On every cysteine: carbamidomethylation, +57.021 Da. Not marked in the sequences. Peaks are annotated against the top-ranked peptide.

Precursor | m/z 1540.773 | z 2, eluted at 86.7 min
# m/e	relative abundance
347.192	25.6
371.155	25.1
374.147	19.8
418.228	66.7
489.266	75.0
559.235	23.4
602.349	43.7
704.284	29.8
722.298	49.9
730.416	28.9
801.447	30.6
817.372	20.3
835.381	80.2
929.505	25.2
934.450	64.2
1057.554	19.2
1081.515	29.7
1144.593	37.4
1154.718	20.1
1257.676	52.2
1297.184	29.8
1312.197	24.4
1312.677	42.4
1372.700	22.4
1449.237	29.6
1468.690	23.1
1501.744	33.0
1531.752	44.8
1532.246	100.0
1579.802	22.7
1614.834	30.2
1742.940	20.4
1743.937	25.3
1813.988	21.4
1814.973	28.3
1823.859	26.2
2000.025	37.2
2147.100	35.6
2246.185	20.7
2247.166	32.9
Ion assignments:
- 347.192: y3+ +AEK
- 418.228: y4+ +A
- 489.266: y5+ +A
- 602.349: y6+ +L
- 730.416: y7+ +Q
- 801.447: y8+ +A
- 929.505: y9+ +Q
- 1057.554: y10+ +Q
- 1144.593: y11+ +S
- 1257.676: y12+ +L
- 1372.700: y13+ +D
- 1501.744: y14+ +E
- 1614.834: y15+ +I
- 1742.940: y16+ +K
- 1813.988: y17+ +A
- 2000.025: y19+ +GE
- 2147.100: y20+ +F
- 2246.185: y21+ +V
- 1312.197: y24++ +TYI
- 559.235: b6+
- 722.298: b7+ +Y
- 835.381: b8+ +I
- 934.450: b9+ +V
- 1081.515: b10+ +F
- 1579.802: b15+
- 1823.859: b17+ +ED
- 704.284: b7-H2O+
- 817.372: b8-H2O+
- 1531.752: precursor-H2O++
- 1532.246: precursor-NH3++
- 371.155: int PASD
- 1743.937: y16+ M+1
Assignment: SPASDTYIVFGEAKIEDLSQQAQLAAAEK
Chance of being right: 99%
Chemical formula: C135H214N34O48
Monoisotopic mass: 3079.5350 Da
Protein's organism: Homo sapiens

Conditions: The sample comes from Homo sapiens. The sample: extract: whole proteome; method: triplex SILAC (light/medium/heavy), basic reversed-phase fractionation, Q Exactive; silac mix: light lenalidomide 1 uM, medium lenalidomide 10 uM, heavy DMSO; fraction: 08. Protein digestion was performed with trypsin. The method of fragmentation was HCD.